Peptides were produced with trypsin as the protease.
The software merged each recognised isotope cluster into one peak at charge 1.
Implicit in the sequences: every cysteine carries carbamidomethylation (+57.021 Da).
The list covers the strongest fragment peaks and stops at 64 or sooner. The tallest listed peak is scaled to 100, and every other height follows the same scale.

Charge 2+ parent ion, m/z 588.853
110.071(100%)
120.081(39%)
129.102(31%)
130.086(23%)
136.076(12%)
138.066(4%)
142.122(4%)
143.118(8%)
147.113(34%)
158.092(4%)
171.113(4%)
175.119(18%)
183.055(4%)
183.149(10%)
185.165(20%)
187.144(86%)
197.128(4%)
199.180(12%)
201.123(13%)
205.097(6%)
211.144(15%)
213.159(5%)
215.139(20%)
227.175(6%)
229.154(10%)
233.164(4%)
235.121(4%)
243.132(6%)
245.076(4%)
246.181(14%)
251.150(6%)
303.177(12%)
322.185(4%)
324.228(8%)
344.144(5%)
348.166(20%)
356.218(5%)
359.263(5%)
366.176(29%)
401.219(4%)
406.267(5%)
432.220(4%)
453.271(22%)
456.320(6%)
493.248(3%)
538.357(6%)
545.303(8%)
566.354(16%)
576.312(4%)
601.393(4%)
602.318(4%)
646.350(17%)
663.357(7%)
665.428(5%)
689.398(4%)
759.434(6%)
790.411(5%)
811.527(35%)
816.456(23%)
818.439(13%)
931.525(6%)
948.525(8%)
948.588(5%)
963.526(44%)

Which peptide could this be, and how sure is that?
DLHPLLELVK
Reliability: 99%

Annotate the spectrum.
110.071 imm H; 129.102 y1-H2O; 130.086 y1-NH3; 147.113 y1; 201.123 a2; 229.154 y2-NH3; 246.181 y2; 324.228 internal-PLL; 348.166 b3-H2O; 356.218 internal-LLE; 359.263 y3; 366.176 b3; 406.267 y7^2+; 453.271 internal-PLLE; 566.354 internal-PLLEL; 576.312 b5; 601.393 y5; 689.398 b6; 811.527 y7; 818.439 b7; 931.525 b8; 948.588 y8

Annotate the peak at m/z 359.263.
The signal at m/z 359.263 is annotated y3: the last 3 residues (LVK), charge 1+.

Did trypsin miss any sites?
It has none.

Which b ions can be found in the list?
b3, b5, b6, b7 and b8.